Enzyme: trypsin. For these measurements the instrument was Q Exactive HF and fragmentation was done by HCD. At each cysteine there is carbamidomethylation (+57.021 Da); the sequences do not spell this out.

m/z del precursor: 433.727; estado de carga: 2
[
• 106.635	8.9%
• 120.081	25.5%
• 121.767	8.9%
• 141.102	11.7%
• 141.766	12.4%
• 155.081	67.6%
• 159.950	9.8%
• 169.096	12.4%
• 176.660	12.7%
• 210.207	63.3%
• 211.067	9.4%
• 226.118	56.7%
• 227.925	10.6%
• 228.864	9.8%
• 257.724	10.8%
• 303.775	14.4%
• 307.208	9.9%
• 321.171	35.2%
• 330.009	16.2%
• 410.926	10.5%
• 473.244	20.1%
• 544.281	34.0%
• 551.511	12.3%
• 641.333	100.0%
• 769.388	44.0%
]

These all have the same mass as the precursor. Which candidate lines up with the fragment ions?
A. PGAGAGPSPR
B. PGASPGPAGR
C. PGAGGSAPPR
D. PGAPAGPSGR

D, peptide PGAPAGPSGR.

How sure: very high, 99%
Fragment annotation:
473.24  y5
544.28  y6
641.33  y7
321.17  y7^2
769.39  y9
155.08  b2
226.12  b3
141.10  int AP-28
169.10  int AP